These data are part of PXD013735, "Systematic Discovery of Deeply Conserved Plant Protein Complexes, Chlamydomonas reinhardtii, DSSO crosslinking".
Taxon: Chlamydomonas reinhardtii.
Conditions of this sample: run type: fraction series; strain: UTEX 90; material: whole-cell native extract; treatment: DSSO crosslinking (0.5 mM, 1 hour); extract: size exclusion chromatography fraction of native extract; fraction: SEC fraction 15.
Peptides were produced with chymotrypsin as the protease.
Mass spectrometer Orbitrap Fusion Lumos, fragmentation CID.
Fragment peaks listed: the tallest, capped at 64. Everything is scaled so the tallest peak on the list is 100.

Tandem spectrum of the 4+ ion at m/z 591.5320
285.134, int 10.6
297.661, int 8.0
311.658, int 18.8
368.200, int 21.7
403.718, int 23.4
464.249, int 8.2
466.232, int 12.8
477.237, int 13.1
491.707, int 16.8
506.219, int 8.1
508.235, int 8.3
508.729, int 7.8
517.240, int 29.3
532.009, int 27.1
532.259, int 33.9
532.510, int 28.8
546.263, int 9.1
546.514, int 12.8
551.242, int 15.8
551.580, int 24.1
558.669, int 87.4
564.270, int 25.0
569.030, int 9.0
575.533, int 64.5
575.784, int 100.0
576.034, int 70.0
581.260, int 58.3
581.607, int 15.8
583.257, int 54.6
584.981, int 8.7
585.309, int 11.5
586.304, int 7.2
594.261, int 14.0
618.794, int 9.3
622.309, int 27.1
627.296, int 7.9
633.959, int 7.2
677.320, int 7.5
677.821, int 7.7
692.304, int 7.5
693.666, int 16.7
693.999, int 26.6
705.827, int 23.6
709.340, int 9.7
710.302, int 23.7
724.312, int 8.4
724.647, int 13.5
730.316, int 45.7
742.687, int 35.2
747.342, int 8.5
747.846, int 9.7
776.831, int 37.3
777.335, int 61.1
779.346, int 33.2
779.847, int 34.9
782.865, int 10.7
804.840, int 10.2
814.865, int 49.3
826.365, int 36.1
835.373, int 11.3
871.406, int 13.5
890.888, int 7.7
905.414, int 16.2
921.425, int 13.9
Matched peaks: y4 464.249; y9++ 564.270; y11++ 677.320; y12++ 705.827; y13++ 779.346; y14++ 814.865; y15++ 871.406; y18+++ 693.666; y19+++ 742.687; b2 285.134; b5 622.309; b5++ 311.658; b6++ 368.200; b7++ 403.718; b8++ 477.237; b11++ 618.794; b16+++ 633.959; y13-CH4SO++ 747.342; y14-CH4SO++ 782.865; precursor-CH4SO++++ 575.533; precursor-CH4SO++++ isotope 575.784; precursor-CH4SO++++ 2nd isotope 576.034; y11++ isotope 677.821; y18+++ isotope 693.999; y13-CH4SO++ isotope 747.846; y13++ isotope 779.847
Leading candidate: HFVTHLAM(ox)GPESC(cam)KKC(cam)PKGY
ID confidence: strong
Close rivals: -
Mods: oxidation on M8, carbamidomethylation on C13 and carbamidomethylation on C16 | Backbone bonds with an ion: 9 of 19 | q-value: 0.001 | Observed mass: 2362.099 Da | Order not fixed by the main ion series: V3-H5, P10-E11, S12-C16, P17-Y20